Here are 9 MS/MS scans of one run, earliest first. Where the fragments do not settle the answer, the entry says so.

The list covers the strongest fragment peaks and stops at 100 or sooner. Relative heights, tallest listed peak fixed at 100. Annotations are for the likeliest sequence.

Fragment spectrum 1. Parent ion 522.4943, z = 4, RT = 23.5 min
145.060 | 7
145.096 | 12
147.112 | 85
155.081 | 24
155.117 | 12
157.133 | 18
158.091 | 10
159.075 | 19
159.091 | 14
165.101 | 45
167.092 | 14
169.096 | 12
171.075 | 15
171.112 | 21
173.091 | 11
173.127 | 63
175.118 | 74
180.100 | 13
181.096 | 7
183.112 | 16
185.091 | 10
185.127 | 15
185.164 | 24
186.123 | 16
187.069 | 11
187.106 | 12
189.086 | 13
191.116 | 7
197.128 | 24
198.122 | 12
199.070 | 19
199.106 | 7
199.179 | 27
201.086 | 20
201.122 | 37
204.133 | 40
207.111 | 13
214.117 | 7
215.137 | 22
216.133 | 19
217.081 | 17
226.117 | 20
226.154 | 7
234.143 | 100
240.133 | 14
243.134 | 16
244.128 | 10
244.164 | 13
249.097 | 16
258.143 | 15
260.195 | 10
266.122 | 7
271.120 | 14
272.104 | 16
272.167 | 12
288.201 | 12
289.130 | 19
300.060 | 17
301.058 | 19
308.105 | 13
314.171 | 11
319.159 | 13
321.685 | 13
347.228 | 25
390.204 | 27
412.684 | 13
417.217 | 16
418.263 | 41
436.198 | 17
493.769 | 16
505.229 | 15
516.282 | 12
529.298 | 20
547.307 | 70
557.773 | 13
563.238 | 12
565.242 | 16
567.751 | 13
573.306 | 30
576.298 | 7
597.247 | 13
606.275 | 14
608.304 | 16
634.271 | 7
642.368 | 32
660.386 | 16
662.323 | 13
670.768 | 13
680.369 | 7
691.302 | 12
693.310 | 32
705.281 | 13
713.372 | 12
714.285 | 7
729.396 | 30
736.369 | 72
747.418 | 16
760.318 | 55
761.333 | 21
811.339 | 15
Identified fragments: 147.112 = y1; 234.143 = y2; 347.228 = y3; 418.263 = y4; 547.307 = y5; 660.386 = y6; 747.418 = y7; 289.130 = b2; 436.198 = b3; 565.242 = b4; 670.768 = b11(2+); 714.285 = b12(2+); 216.133 = y2-H2O; 201.122 = y4-NH3(2+); 529.298 = y5-H2O; 271.120 = b2-H2O; 272.104 = b2-NH3; 597.247 = b10-H2O(2+); 705.281 = b12-H2O(2+); 314.171 = internal LEA
Proposed peptide: C[+57.0215]KFEGD[+57.0215]KSDSESLEAISK 0.25; alternatively C[+57.0215]KFEGDKSDSE[+57.0215]SLEAISK 0.20; alternatively C[+57.0215]KFEGDKSD[+57.0215]SESLEAISK 0.20; alternatively C[+57.0215]KFEGDK[+57.0215]SDSESLEAISK 0.05; alternatively other 0.30
Localization is not certain.

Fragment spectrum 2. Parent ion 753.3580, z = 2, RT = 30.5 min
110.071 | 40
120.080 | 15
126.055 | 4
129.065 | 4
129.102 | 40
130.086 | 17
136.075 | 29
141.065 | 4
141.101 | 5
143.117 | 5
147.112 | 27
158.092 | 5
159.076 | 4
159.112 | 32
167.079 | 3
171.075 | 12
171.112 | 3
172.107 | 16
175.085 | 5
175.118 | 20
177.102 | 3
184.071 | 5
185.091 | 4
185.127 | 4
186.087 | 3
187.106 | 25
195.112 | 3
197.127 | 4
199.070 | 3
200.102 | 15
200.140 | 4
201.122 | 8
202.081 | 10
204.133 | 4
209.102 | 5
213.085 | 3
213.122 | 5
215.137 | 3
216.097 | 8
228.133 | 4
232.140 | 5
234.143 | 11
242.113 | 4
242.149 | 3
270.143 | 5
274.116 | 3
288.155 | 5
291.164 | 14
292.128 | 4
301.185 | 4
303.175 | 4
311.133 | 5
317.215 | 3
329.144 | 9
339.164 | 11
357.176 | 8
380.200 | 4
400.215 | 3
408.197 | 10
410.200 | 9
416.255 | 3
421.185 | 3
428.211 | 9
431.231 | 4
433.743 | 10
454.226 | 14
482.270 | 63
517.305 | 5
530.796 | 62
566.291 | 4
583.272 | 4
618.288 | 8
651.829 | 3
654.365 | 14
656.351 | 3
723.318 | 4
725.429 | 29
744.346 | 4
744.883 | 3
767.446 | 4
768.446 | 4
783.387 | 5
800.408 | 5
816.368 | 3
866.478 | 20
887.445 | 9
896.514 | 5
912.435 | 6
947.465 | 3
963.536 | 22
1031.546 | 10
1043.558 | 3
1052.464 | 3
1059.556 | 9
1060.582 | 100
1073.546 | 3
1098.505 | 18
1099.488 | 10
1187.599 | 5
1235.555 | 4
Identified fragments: 147.112 = y1; 234.143 = y2; 291.164 = y3; 454.226 = y4; 583.272 = y5; 783.387 = y7; 912.435 = y8; 1098.505 = y9; 1235.555 = y10; 618.288 = y10(2+); 129.065 = b1; 200.102 = b2; 408.197 = b4; 723.318 = b6; 1052.464 = b9; 129.102 = y1-H2O; 130.086 = y1-NH3; 172.107 = a2; 380.200 = a4; 744.346 = precursor-H2O(2+); 110.071 = immonium H; 136.075 = immonium Y
Proposed peptide: [+57.0215]-AAAHWESLEYGSK 0.85; alternatively other 0.15
Modifications: carbamidomethylation on the N-terminus; Residues the ladder does not order: S7-L8

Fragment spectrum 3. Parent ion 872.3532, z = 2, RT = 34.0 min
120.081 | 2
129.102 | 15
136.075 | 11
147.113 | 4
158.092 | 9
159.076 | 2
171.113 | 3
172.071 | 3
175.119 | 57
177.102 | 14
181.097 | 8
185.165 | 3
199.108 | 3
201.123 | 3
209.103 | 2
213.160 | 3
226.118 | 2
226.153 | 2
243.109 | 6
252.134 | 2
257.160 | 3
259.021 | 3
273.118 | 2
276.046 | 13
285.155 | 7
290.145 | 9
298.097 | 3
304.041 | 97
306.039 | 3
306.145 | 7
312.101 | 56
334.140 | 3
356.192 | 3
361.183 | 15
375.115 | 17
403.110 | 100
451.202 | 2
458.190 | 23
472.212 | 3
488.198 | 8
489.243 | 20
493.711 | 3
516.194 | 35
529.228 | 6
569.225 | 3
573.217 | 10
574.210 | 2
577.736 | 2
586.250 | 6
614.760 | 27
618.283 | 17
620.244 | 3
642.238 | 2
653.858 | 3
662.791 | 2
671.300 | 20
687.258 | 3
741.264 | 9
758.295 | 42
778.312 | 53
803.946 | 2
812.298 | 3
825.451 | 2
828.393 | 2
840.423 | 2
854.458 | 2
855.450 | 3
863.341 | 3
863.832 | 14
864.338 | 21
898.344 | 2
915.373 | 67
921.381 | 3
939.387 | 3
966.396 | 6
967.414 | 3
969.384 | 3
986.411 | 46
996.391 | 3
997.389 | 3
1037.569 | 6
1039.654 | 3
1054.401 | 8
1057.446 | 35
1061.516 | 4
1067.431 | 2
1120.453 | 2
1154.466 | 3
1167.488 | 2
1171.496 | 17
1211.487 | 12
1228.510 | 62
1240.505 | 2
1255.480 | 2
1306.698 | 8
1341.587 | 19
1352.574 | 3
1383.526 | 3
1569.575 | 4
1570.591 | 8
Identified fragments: 175.119 = y1; 290.145 = y2; 361.183 = y3; 489.243 = y4; 618.283 = y5; 778.312 = y6; 915.373 = y7; 458.190 = y7(2+); 986.411 = y8; 493.711 = y8(2+); 1057.446 = y9; 529.228 = y9(2+); 1171.496 = y10; 586.250 = y10(2+); 1228.510 = y11; 614.760 = y11(2+); 1341.587 = y12; 671.300 = y12(2+); 304.041 = b2; 403.110 = b3; 516.194 = b4; 573.217 = b5; 687.258 = b6; 758.295 = b7; 966.396 = b9; 1383.526 = b12; 1569.575 = b14; 158.092 = y1-NH3; 273.118 = y2-NH3; 472.212 = y4-NH3; 898.344 = y7-NH3; 969.384 = y8-NH3; 1154.466 = y10-NH3; 577.736 = y10-NH3(2+); 1211.487 = y11-NH3; 662.791 = y12-NH3(2+); 741.264 = b7-NH3; 812.298 = b8-NH3; 276.046 = a2; 375.115 = a3; 488.198 = a4; 863.341 = precursor-H2O(2+); 863.832 = precursor-NH3(2+); 171.113 = internal LG; 172.071 = internal GN; 185.165 = internal VL-CO; 209.103 = internal AH; 213.160 = internal VL; 243.109 = internal GNA; 285.155 = internal LGN; 298.097 = internal HC[+57.0215]; 356.192 = internal LGNA; 864.338 = precursor-NH3(2+) 13C
Proposed peptide: C[+39.9949]C[+57.0215]VLGNAAHC[+57.0215]EQADR 0.90
Modifications: cyclised carbamidomethylation on C1, carbamidomethylation on C2 and carbamidomethylation on C10; Residues the ladder does not order: C1-C2

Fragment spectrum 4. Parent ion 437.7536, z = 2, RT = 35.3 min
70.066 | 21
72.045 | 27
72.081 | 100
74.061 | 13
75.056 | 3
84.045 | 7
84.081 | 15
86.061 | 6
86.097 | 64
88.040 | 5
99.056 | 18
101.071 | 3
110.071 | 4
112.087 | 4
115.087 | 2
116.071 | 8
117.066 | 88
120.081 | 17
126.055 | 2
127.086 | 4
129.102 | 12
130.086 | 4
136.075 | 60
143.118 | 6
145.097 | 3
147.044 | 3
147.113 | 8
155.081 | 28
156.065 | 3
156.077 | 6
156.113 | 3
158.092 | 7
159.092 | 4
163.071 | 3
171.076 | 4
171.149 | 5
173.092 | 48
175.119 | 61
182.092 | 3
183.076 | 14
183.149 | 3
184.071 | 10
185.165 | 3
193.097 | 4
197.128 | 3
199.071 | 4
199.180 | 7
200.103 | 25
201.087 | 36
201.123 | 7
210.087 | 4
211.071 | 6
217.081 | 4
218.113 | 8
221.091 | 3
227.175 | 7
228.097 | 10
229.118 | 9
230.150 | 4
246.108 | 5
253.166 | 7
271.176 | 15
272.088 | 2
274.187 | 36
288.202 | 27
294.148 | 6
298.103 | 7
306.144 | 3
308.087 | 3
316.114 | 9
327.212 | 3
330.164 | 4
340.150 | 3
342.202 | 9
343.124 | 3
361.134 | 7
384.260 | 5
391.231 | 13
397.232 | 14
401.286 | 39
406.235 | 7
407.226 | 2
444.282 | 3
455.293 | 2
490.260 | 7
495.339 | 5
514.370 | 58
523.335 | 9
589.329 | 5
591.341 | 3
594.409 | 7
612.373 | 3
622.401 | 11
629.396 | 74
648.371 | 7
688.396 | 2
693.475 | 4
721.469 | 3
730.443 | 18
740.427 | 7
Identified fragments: 175.119 = y1; 288.202 = y2; 401.286 = y3; 514.370 = y4; 629.396 = y5; 730.443 = y6; 246.108 = b2; 361.134 = b3; 158.092 = y1-NH3; 271.176 = y2-NH3; 384.260 = y3-NH3; 612.373 = y5-NH3; 228.097 = b2-H2O; 343.124 = b3-H2O; 117.066 = a1; 218.113 = a2; 330.164 = internal TDL; 342.202 = internal DLL; 74.061 = immonium T; 86.097 = immonium L/I; 88.040 = immonium D; 112.087 = immonium R-NH3
Proposed peptide: [+57.0215]-STDLLIR 0.85; alternatively other 0.15
Modifications: carbamidomethylation on the N-terminus; Residues the ladder does not order: none

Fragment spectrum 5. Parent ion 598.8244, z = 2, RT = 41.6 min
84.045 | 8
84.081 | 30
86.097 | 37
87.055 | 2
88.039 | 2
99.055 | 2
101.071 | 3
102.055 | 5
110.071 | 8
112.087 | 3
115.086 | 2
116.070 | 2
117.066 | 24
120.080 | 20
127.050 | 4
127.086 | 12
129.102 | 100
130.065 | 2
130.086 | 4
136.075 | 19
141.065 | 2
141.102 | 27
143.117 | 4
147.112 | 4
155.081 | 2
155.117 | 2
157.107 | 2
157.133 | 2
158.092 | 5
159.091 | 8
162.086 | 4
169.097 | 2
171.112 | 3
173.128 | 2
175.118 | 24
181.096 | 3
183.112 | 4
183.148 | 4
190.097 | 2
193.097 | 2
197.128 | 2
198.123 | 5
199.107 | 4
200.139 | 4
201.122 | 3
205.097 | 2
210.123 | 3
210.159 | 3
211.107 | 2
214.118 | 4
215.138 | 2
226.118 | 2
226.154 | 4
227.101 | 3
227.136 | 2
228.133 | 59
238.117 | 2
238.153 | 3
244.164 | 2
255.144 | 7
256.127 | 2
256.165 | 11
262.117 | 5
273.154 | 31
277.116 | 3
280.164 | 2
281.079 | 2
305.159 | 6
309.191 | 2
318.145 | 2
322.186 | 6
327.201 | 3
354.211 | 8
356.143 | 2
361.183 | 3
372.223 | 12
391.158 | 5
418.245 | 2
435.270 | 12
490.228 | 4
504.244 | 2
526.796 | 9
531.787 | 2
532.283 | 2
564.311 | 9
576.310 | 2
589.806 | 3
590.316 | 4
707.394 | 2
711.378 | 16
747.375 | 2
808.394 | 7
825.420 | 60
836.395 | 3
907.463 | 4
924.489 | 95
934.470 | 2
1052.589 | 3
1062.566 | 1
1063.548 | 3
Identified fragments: 175.118 = y1; 322.186 = y2; 435.270 = y3; 564.311 = y4; 711.378 = y5; 825.420 = y6; 924.489 = y7; 1052.589 = y8; 526.796 = y8(2+); 273.154 = b2; 372.223 = b3; 157.107 = y1-H2O; 158.092 = y1-NH3; 305.159 = y2-NH3; 418.245 = y3-NH3; 808.394 = y6-NH3; 907.463 = y7-NH3; 255.144 = b2-H2O; 256.127 = b2-NH3; 354.211 = b3-H2O; 117.066 = a1; 214.118 = internal VN; 262.117 = internal NF; 277.116 = internal FE; 361.183 = internal VNF; 391.158 = internal NFE; 490.228 = internal VNFE; 504.244 = internal NFEI; 84.045 = immonium E-H2O; 84.081 = immonium K-NH3; 86.097 = immonium L/I; 87.055 = immonium N; 102.055 = immonium E; 112.087 = immonium R-NH3; 120.080 = immonium F
Proposed peptide: [+57.0215]-SKVNFEIFR 0.85; alternatively other 0.15
Modifications: carbamidomethylation on the N-terminus; Residues the ladder does not order: none

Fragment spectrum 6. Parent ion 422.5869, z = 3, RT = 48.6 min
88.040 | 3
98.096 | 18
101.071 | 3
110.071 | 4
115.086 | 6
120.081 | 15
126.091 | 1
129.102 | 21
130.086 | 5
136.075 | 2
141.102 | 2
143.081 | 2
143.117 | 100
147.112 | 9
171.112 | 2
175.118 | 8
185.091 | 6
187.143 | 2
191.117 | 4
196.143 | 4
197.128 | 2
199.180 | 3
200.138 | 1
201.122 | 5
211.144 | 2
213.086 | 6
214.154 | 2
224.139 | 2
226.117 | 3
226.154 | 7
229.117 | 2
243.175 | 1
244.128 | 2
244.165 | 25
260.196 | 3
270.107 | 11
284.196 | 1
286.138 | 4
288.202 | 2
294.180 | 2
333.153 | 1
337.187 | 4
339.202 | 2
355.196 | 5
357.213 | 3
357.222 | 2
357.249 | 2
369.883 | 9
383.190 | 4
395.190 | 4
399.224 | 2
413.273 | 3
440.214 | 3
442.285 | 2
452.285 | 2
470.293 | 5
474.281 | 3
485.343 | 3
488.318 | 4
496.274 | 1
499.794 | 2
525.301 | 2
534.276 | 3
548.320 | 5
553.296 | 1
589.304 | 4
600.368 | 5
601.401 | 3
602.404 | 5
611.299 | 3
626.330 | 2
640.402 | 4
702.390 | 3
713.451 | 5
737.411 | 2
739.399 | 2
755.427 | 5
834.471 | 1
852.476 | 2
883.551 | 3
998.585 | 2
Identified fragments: 147.112 = y1; 244.165 = y2; 357.249 = y3; 485.343 = y4; 243.175 = y4(2+); 600.368 = y5; 713.451 = y6; 883.551 = y8; 442.285 = y8(2+); 998.585 = y9; 499.794 = y9(2+); 548.320 = y10(2+); 171.112 = b1; 383.190 = b3; 440.214 = b4; 553.296 = b5; 129.102 = y1-H2O; 130.086 = y1-NH3; 226.154 = y2-H2O; 143.117 = a1; 355.196 = a3; 525.301 = a5; 185.091 = internal PD-CO; 201.122 = internal LD-CO; 211.144 = internal LP; 213.086 = internal PD; 229.117 = internal LD; 244.128 = internal DK; 270.107 = internal PDG; 284.196 = internal GLL; 286.138 = internal DGL; 357.213 = internal LDK; 399.224 = internal DGLL; 470.293 = internal LLDK; 496.274 = internal PDGLL; 611.299 = internal PDGLLD; 88.040 = immonium D
Proposed peptide: [+57.0215]-LPDGLLDKLPK 0.90
Modifications: carbamidomethylation on the N-terminus; Residues the ladder does not order: none

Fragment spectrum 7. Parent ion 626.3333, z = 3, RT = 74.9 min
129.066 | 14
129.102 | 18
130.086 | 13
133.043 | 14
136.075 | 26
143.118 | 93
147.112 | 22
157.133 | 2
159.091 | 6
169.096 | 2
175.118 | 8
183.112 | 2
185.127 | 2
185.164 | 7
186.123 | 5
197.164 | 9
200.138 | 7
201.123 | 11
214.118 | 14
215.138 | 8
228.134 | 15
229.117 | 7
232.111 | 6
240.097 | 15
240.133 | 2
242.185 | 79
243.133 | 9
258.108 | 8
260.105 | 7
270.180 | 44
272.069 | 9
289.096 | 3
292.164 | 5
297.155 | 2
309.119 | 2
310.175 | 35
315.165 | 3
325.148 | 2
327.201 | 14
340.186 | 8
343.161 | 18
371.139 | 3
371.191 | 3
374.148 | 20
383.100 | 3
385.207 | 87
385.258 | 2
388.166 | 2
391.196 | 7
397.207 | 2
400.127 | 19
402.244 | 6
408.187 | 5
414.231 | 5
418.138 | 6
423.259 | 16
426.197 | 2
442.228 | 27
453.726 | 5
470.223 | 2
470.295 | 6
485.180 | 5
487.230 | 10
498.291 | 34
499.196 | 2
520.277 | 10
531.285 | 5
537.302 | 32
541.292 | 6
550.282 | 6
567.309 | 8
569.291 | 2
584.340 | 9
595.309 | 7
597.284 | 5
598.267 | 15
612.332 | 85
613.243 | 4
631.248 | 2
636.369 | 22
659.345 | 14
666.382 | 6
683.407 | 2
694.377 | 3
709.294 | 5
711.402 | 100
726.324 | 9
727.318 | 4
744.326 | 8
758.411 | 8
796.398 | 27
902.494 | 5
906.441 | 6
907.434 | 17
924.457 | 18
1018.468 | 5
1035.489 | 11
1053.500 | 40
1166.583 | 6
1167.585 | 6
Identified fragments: 147.112 = y1; 310.175 = y2; 423.259 = y3; 537.302 = y4; 636.369 = y5; 796.398 = y6; 924.457 = y7; 1053.500 = y8; 1166.583 = y9; 270.180 = b2; 385.207 = b3; 498.291 = b4; 612.332 = b5; 711.402 = b6; 129.102 = y1-H2O; 130.086 = y1-NH3; 292.164 = y2-H2O; 520.277 = y4-NH3; 907.434 = y7-NH3; 1035.489 = y8-H2O; 595.309 = b5-NH3; 694.377 = b6-NH3; 143.118 = a1; 242.185 = a2; 470.295 = a4; 584.340 = a5; 683.407 = a6; 186.123 = internal NV-CO; 200.138 = internal LN-CO; 201.123 = internal DL-CO; 214.118 = internal NV; 215.138 = internal IE-CO; 228.134 = internal LN; 229.117 = internal DL; 232.111 = internal C[+57.0215]V-CO; 240.097 = internal EQ-H2O; 243.133 = internal IE; 258.108 = internal EQ; 260.105 = internal C[+57.0215]V; 289.096 = internal QC[+57.0215]; 327.201 = internal LNV; 343.161 = internal DLN; 371.191 = internal IEQ; 374.148 = internal C[+57.0215]VN; 388.166 = internal QC[+57.0215]V; 391.196 = internal NLY; 400.127 = internal EQC[+57.0215]-H2O; 418.138 = internal EQC[+57.0215]; 442.228 = internal VDLN; 487.230 = internal C[+57.0215]VNL; 133.043 = immonium C(cam); 136.075 = immonium Y; 1167.585 = y9 13C
Proposed peptide: [+57.0215]-LVDLNVIEQC[+57.0215]VNLYK 0.70; alternatively other 0.30

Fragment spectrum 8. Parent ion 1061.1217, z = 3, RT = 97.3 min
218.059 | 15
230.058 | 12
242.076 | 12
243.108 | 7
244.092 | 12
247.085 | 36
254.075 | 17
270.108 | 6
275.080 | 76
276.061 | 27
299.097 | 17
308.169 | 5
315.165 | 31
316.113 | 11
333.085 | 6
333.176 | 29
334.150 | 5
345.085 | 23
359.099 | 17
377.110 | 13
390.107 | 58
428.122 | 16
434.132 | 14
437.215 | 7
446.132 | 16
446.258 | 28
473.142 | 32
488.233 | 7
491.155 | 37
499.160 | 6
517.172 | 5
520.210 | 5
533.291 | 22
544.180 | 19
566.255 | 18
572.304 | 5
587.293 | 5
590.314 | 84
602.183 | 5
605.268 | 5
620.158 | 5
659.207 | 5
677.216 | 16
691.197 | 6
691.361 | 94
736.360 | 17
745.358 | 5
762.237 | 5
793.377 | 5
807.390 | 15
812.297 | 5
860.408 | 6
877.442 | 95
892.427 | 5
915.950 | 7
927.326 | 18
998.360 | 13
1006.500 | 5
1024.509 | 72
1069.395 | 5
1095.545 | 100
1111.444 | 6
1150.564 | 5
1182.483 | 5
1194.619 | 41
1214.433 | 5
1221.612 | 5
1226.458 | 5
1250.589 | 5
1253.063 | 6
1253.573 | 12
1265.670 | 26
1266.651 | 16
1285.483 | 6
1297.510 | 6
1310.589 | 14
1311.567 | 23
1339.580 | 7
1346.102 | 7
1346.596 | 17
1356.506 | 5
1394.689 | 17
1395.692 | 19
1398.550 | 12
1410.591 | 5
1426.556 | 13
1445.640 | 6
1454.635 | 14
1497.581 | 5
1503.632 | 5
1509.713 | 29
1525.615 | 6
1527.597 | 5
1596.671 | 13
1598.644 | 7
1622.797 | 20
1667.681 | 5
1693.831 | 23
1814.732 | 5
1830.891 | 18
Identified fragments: 333.176 = y3; 446.258 = y4; 533.291 = y5; 590.314 = y6; 691.361 = y7; 877.442 = y8; 1024.509 = y9; 1095.545 = y10; 1194.619 = y11; 1394.689 = y13; 1509.713 = y14; 1622.797 = y15; 1693.831 = y16; 1830.891 = y17; 915.950 = y17(2+); 1253.063 = y23(2+); 1310.589 = y24(2+); 1346.102 = y25(2+); 275.080 = b2; 390.107 = b3; 491.155 = b4; 677.216 = b6; 315.165 = y3-H2O; 572.304 = y6-H2O; 860.408 = y8-NH3; 1006.500 = y9-H2O; 1445.640 = y27-NH3(2+); 1525.615 = y28-NH3(2+); 473.142 = b4-H2O; 544.180 = b5-H2O; 659.207 = b6-H2O; 247.085 = a2; 308.169 = internal AVH; 316.113 = internal DEA; 359.099 = internal C[+57.0215]DT-H2O; 377.110 = internal C[+57.0215]DT; 437.215 = internal HALD; 1253.573 = y23(2+) 13C; 1346.596 = y25(2+) 13C; 1395.692 = y13 13C
Proposed peptide: [+57.0215]-GC[+57.0215]DTADC[+57.0215]NDDAVHALDEAVAFWTGSLEGK 0.70; alternatively other 0.30

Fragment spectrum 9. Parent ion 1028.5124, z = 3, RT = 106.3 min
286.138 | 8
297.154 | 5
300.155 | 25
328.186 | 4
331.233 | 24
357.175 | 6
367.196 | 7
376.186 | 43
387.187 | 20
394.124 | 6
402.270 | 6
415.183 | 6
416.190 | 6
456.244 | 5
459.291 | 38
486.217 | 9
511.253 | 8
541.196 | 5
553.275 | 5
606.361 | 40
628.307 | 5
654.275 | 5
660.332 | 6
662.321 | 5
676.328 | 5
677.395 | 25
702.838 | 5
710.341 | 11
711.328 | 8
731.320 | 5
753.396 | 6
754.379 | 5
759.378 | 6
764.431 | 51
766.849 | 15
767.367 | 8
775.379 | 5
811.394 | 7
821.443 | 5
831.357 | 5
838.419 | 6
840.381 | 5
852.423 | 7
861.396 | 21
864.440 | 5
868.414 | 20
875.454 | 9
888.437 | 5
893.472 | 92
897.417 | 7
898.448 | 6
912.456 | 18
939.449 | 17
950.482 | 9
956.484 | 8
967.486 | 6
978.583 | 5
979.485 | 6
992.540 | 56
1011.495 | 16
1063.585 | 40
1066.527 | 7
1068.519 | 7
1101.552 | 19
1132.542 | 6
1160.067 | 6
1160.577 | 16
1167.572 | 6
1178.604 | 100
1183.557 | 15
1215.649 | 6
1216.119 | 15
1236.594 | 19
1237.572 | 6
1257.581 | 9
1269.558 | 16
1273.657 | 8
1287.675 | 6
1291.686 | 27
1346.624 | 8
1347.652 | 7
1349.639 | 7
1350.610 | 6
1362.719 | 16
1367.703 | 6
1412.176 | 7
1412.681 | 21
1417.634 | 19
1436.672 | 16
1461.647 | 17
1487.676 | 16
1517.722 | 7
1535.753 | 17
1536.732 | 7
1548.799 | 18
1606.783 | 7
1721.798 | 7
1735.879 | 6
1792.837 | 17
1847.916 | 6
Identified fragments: 331.233 = y3; 402.270 = y4; 459.291 = y5; 606.361 = y6; 677.395 = y7; 764.431 = y8; 893.472 = y9; 992.540 = y10; 1063.585 = y11; 1178.604 = y12; 1291.686 = y13; 1362.719 = y14; 1548.799 = y16; 1215.649 = y24(2+); 1412.176 = y27(2+); 376.186 = b3; 654.275 = b5; 1349.639 = b11; 1436.672 = b12; 1535.753 = b13; 1606.783 = b14; 1721.798 = b15; 861.396 = b15(2+); 1792.837 = b16; 875.454 = y9-H2O; 1160.577 = y12-H2O; 1273.657 = y13-H2O; 1517.722 = b13-H2O; 759.378 = b13-H2O(2+); 286.138 = internal VAD; 300.155 = internal DAI; 357.175 = internal VADA; 387.187 = internal AVES; 394.124 = internal DYD; 415.183 = internal DAID; 541.196 = internal FDYD; 1412.681 = y27(2+) 13C
Proposed peptide: LFDYDTVTSH[+57.0215]LSVADAIDAVESAFGALAK 0.65; alternatively other 0.35

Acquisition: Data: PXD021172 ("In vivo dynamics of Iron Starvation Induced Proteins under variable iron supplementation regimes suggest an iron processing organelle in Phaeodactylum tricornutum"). Sample: Phaeodactylum tricornutum. Cells grown in Mf medium, then 3 days iron-deficient ± 1 µM Ga(III)-DFCH; sonication with digitonin, acetone precipitation, trypsin digestion, ZipTip desalting; nanoLC C18 50 cm, 2 h gradient, Q Exactive Plus, HCD Top20 DDA. Experimental condition: material: cells. Digested with trypsin. Measured on Q Exactive Plus.